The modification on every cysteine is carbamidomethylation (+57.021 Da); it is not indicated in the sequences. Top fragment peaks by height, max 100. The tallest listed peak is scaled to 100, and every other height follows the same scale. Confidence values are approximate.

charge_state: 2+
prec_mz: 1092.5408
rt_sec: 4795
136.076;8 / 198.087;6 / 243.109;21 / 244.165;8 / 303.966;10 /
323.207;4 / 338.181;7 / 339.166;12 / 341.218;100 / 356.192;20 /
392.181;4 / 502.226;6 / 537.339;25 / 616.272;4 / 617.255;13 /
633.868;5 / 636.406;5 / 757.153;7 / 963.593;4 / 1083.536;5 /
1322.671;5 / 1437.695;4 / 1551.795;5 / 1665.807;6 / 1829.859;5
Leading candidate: QNLYDLDEDDDIVVPVPPK
Match confidence: confident
PTMs: none; Precursor error: +1.7 ppm; Share of listed intensity explained: 88%; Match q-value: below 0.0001; Taxon: Mus musculus; Observed mass: 2183.067 Da
Identified fragments: 244.165 -> y2, 341.218 -> y3, 537.339 -> y5, 636.406 -> y6, 963.593 -> y9, 1322.671 -> y12, 1437.695 -> y13, 1665.807 -> y15, 243.109 -> b2, 356.192 -> b3, 323.207 -> y3-H2O, 338.181 -> b3-H2O, 339.166 -> b3-NH3, 502.226 -> b4-NH3, 616.272 -> b5-H2O, 617.255 -> b5-NH3, 1083.536 -> p-H2O 2+, 392.181 -> LYD internal, 136.076 -> imm. Y

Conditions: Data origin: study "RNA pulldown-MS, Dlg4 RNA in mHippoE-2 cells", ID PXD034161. Biological source: Mus musculus. The sample: strain: mHippoE-2; material: hippocampal cell line lysate; extract: RNA pulldown, streptavidin-agarose, biotin elution. Protease for the digest: trypsin. Recorded on Q Exactive HF.